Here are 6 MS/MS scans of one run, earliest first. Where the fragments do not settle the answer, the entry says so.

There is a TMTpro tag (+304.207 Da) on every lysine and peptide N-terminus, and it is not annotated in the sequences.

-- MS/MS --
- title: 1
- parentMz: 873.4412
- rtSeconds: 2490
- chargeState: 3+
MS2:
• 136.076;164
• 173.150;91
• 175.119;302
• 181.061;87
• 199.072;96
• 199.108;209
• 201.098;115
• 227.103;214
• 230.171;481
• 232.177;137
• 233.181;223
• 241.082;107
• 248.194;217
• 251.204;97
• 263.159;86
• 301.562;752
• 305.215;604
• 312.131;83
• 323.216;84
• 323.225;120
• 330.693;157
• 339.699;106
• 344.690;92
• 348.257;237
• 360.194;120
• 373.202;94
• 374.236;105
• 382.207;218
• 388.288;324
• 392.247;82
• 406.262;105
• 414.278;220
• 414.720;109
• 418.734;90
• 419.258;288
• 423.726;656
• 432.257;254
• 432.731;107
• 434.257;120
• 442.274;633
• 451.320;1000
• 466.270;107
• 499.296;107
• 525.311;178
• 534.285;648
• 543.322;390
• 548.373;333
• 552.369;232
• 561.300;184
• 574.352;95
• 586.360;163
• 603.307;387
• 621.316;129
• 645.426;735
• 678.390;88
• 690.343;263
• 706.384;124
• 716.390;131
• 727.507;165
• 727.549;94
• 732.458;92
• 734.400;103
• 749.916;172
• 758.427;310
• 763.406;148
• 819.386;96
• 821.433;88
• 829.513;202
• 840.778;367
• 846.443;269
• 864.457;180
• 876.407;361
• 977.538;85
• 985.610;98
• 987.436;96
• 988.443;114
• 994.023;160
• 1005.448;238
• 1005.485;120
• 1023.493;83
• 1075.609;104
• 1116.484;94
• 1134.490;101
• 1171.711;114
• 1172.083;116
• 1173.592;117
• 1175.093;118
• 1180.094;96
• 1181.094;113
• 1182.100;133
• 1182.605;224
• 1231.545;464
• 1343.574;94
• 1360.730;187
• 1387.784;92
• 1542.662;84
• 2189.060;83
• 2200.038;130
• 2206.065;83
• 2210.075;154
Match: NDSLSS[+79.9663]DQSESVRPSPPK 90%; else NDSLS[+79.9663]SDQSESVRPSPPK 10%
Elemental formula: C94[13C]14H179N26[15N]4O42P
Calculated mass: 2617.2882 Da
Precursor error: +5.2 ppm
Explained intensity: 33%
Bonds covered: 14 of 17
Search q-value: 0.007
Precursor neutral mass: 2617.302 Da
Labelled peaks, assuming the first:
* 305.215 = intact tag
* 323.216 = y3++
* 419.258 = b1
* 451.320 = y1
* 534.285 = b2
* 548.373 = y2
* 586.360 = y8++
* 603.307 = b3-H2O
* 621.316 = b3
* 645.426 = y3
* 716.390 = b4-H2O
* 732.458 = y4
* 734.400 = b4
* 749.916 = y11-NH3++
* 758.427 = y11++
* 821.433 = b5
* 829.513 = y5
* 840.778 = precursor-H3PO4+++
* 985.610 = y6
* 987.436 = b15++
* 994.023 = y16-H3PO4++
* 1005.485 = b7-H3PO4
* 1171.711 = y8
* 1387.784 = y10
* 2200.038 = y17

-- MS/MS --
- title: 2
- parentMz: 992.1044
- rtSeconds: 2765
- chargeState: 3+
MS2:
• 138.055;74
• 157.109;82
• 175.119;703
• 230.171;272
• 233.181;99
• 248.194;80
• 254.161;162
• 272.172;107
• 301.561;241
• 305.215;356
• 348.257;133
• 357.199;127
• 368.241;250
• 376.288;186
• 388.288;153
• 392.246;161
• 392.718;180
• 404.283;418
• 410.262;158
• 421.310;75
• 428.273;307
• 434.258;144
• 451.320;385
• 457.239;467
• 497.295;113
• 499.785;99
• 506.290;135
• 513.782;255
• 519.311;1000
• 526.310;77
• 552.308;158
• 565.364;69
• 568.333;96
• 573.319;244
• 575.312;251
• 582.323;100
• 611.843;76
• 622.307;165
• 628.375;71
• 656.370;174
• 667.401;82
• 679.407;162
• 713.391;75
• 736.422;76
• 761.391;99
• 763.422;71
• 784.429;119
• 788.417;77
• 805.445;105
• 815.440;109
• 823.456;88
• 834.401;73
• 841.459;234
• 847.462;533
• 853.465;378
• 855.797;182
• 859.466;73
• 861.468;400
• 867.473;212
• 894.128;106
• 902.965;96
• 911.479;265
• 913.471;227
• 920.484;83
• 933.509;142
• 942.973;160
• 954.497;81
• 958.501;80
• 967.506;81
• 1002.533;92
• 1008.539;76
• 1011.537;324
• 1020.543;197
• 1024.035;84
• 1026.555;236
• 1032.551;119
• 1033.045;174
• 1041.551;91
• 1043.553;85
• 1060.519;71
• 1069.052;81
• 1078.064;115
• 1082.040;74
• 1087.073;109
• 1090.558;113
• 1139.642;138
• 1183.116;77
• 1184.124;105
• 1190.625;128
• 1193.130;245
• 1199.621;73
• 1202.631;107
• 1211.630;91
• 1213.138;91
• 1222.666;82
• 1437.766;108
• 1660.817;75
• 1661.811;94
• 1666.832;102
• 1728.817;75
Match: VDHGAEIIT[+79.9663]QSPSRS[+79.9663]S[+79.9663]VAS[+79.9663]PRR 20%; else VDHGAEIIT[+79.9663]QSPS[+79.9663]RSS[+79.9663]VAS[+79.9663]PRR 20%; else VDHGAEIITQS[+79.9663]PS[+79.9663]RSS[+79.9663]VAS[+79.9663]PRR 15%; else VDHGAEIITQS[+79.9663]PSRS[+79.9663]S[+79.9663]VAS[+79.9663]PRR 10%
Precursor neutral mass: 2973.291 Da
Labelled peaks, assuming the first:
* 157.109 = y1-H2O
* 175.119 = y1
* 305.215 = intact tag
* 357.199 = b4++
* 376.288 = a1
* 392.718 = b5++
* 404.283 = b1
* 410.262 = y3-H2O
* 428.273 = y3
* 457.239 = b6++
* 497.295 = y4-H3PO4
* 513.782 = b7++
* 519.311 = b2
* 568.333 = y5-H3PO4
* 611.843 = b9-H3PO4++
* 628.375 = a3
* 656.370 = b3
* 667.401 = y6-H3PO4
* 713.391 = b4
* 784.429 = b5
* 834.401 = y7-H3PO4
* 913.471 = b6
* 1008.539 = b7-H2O
* 1026.555 = b7
* 1139.642 = b8
* 1437.766 = b11-H3PO4

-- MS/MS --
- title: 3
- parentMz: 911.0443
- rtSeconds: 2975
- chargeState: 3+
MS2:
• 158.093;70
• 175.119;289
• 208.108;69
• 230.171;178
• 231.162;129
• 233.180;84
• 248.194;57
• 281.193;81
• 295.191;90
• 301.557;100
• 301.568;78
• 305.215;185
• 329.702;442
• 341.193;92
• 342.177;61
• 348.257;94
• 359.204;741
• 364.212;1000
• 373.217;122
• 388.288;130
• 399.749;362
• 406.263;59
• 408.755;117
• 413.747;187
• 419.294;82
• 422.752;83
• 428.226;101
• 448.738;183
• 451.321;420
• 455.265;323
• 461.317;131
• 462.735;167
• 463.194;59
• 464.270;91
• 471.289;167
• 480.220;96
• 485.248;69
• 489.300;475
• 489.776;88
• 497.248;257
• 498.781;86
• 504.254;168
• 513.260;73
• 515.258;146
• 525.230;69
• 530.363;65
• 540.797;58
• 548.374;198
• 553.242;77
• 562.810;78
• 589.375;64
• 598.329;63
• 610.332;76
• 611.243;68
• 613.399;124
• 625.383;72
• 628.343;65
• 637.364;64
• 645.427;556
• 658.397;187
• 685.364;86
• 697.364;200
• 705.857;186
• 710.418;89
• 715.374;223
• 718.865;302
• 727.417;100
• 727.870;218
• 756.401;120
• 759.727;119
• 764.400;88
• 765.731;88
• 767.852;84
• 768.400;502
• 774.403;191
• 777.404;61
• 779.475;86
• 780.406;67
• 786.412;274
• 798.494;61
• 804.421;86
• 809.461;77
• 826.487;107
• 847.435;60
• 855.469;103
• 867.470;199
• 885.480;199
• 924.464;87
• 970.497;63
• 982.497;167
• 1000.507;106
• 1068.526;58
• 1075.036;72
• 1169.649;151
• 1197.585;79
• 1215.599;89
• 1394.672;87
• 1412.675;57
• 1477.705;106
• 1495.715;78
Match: RQS[+79.9663]SVT[+79.9663]S[+79.9663]QSQDVASLSS[+79.9663]PSR 60%; else RQS[+79.9663]S[+79.9663]VT[+79.9663]SQSQDVASLSS[+79.9663]PSR 10%; else RQS[+79.9663]S[+79.9663]VTS[+79.9663]QSQDVASLSS[+79.9663]PSR 10%; else RQS[+79.9663]SVT[+79.9663]SQS[+79.9663]QDVASLSS[+79.9663]PSR 5%
Precursor neutral mass: 2730.111 Da
Labelled peaks, assuming the first:
* 158.093 = y1-NH3
* 175.119 = y1
* 231.162 = b1++
* 295.191 = b2++
* 305.215 = intact tag
* 329.702 = b3-H3PO4++
* 341.193 = y3-H2O
* 342.177 = y3-NH3
* 359.204 = y3
* 373.217 = b4-H3PO4++
* 422.752 = b5-H3PO4++
* 428.226 = y4-H3PO4
* 461.317 = b1
* 462.735 = b5-H2O++
* 513.260 = b6-H3PO4++
* 515.258 = y5-H3PO4
* 553.242 = b6-H2O++
* 589.375 = b2
* 628.343 = y6-H3PO4
* 658.397 = b3-H3PO4
* 715.374 = y7-H3PO4
* 786.412 = y8-H3PO4
* 885.480 = y9-H3PO4
* 924.464 = b5-H2O
* 1000.507 = y10-H3PO4
* 1215.599 = y12-H3PO4

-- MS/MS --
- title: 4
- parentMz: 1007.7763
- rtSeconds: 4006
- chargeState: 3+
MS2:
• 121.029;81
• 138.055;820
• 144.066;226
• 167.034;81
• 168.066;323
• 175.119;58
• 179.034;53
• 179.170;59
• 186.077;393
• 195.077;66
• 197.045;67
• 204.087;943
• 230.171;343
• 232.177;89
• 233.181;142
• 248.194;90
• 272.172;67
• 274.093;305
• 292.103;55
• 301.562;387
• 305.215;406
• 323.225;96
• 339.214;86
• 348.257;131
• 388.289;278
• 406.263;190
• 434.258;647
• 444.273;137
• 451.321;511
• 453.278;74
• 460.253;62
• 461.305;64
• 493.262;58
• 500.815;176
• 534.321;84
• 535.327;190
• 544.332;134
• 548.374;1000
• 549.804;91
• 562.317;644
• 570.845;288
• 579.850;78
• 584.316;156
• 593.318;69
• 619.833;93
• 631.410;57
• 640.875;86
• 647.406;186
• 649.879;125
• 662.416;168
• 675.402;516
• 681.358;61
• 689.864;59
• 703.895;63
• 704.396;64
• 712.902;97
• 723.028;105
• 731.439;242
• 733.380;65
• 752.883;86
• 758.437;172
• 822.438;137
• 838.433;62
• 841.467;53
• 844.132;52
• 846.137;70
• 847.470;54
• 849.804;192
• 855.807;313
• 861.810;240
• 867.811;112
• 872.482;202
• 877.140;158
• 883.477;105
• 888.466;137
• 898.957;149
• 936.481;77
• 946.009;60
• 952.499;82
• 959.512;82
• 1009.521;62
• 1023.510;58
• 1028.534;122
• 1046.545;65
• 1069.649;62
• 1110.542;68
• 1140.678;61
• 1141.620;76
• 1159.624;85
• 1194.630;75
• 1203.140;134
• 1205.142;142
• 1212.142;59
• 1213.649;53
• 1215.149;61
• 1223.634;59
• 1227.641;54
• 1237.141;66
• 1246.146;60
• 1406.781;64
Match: EQLM[+15.9949]NSSLGS[+79.9663]GT[+79.9663]AS[+79.9663]LRS[+79.9663]NPK 70%; else EQLM[+15.9949]NSS[+79.9663]LGS[+79.9663]GT[+79.9663]ASLRS[+79.9663]NPK 10%; else EQLM[+15.9949]NSS[+79.9663]LGS[+79.9663]GTAS[+79.9663]LRS[+79.9663]NPK 5%; else EQLM[+15.9949]NSS[+79.9663]LGSGT[+79.9663]AS[+79.9663]LRS[+79.9663]NPK 5%
Precursor neutral mass: 3020.307 Da
Labelled peaks, assuming the first:
* 305.215 = intact tag
* 406.263 = a1
* 434.258 = b1
* 444.273 = y5-H3PO4++
* 451.321 = y1
* 493.262 = y5++
* 500.815 = y6-H3PO4++
* 534.321 = a2
* 548.374 = y2
* 549.804 = y6++
* 562.317 = b2
* 584.316 = y7-H3PO4++
* 619.833 = y8-H3PO4++
* 647.406 = a3
* 662.416 = y3
* 675.402 = b3
* 731.439 = y4-H3PO4
* 758.437 = b4-CH4SO
* 822.438 = b4
* 872.482 = b5-CH4SO
* 936.481 = b5
* 959.512 = b6-CH4SO
* 1023.510 = b6
* 1046.545 = b7-CH4SO
* 1110.542 = b7
* 1159.624 = b8-CH4SO
* 1223.634 = b8

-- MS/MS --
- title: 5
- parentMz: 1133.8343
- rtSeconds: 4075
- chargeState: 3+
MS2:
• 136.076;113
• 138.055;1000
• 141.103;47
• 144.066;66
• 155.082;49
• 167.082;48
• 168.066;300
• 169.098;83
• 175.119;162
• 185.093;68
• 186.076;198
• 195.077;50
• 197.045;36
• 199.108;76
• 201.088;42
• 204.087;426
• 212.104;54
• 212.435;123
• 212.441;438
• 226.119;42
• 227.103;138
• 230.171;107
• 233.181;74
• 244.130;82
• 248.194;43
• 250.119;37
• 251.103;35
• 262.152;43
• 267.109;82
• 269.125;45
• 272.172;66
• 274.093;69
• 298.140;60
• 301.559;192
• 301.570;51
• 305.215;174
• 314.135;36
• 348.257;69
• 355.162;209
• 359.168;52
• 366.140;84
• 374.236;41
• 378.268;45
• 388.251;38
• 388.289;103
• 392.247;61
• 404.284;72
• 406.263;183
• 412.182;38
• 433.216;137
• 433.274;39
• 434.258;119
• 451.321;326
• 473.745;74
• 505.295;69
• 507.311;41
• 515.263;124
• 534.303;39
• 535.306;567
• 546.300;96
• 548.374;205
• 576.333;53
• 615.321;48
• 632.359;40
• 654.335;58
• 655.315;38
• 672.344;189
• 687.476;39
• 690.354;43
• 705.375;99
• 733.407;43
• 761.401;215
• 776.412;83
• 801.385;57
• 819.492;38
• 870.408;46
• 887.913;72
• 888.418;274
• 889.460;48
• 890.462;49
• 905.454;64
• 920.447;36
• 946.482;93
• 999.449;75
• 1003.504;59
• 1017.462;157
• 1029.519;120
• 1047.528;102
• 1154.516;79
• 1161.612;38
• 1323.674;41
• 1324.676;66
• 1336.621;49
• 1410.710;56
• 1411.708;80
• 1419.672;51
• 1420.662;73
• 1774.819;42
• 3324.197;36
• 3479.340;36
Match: TEPEQGTLYSPEQTS[+79.9663]LHESEGS[+79.9663]LGNSR at M+2 65%; else TEPEQGTLYSPEQT[+79.9663]SLHESEGS[+79.9663]LGNSR at M+2 25%
Precursor neutral mass: 3398.481 Da (M+2 peak)
Labelled peaks, assuming the first:
* 136.076 = immonium Y
* 175.119 = y1
* 262.152 = y2
* 305.215 = intact tag
* 314.135 = SPE internal
* 355.162 = PEQ internal
* 359.168 = y3-NH3
* 378.268 = a1
* 406.263 = b1
* 412.182 = PEQG internal
* 433.216 = y4
* 507.311 = a2
* 535.306 = b2
* 546.300 = y5
* 615.321 = y6-H3PO4
* 632.359 = b3
* 672.344 = y7-H3PO4
* 733.407 = a4
* 761.401 = b4
* 801.385 = y8-H3PO4
* 888.418 = y9-H3PO4
* 889.460 = b5
* 890.462 = b5 isotope
* 946.482 = b6
* 1017.462 = y10-H3PO4
* 1029.519 = b7-H2O
* 1047.528 = b7
* 1154.516 = y11-H3PO4
* 1323.674 = b9
* 1324.676 = b9 isotope
* 1410.710 = b10
* 1411.708 = b10 isotope

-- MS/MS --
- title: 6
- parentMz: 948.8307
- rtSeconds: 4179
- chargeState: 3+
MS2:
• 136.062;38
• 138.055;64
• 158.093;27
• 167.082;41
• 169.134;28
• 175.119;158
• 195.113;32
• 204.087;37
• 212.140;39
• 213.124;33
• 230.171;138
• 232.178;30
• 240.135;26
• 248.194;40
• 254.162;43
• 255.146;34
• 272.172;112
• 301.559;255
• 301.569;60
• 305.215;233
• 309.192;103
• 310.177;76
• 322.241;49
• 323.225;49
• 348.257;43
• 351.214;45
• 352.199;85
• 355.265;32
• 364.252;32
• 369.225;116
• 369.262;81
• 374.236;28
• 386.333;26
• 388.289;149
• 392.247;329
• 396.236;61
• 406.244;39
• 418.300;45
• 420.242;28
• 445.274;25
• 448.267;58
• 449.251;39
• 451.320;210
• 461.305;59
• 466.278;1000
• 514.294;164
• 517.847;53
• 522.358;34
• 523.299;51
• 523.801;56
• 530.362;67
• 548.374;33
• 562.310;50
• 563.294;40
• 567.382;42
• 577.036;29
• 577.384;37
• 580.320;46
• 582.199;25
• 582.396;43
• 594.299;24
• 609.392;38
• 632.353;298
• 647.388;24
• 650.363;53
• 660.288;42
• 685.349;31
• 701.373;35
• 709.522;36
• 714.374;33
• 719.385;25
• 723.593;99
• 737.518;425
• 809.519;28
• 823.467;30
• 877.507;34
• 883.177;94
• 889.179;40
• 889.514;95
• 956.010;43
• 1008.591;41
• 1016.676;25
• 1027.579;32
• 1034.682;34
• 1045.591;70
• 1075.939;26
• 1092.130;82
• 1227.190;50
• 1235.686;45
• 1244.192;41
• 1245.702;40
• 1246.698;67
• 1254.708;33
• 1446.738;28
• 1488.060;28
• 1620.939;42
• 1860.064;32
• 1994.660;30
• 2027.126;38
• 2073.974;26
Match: KPLSVS[+79.9663]PSTDGLRSPS[+79.9663]PPPR at M+1 35%; else KPLSVS[+79.9663]PSTDGLRS[+79.9663]PSPPPR at M+1 20%; else KPLSVSPST[+79.9663]DGLRSPS[+79.9663]PPPR at M+1 15%; else KPLSVSPS[+79.9663]TDGLRSPS[+79.9663]PPPR at M+1 10%
Precursor neutral mass: 2843.470 Da (M+1 peak)
Labelled peaks, assuming the first:
* 158.093 = y1-NH3
* 175.119 = y1
* 254.162 = y2-H2O
* 255.146 = y2-NH3
* 272.172 = y2
* 305.215 = intact tag
* 351.214 = y3-H2O
* 352.199 = y3-NH3
* 369.225 = y3
* 369.262 = b1++
* 448.267 = y4-H2O
* 449.251 = y4-NH3
* 466.278 = y4
* 517.847 = b4++
* 523.299 = y10-H3PO4++
* 523.801 = y10-H3PO4++ isotope
* 567.382 = b5++
* 632.353 = y6-H3PO4
* 709.522 = a1
* 719.385 = y7-H3PO4
* 737.518 = b1
* 1008.591 = b14-H3PO4++
* 1016.676 = b4-H2O
* 1034.682 = b4
* 1045.591 = y10-H3PO4
* 2027.126 = b13

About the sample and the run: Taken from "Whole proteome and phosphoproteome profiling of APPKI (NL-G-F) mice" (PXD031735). In terms of species, the sample is from Mus musculus. Sample conditions: material: brain. Digested with trypsin. Data were collected with HCD fragmentation on Q Exactive HF.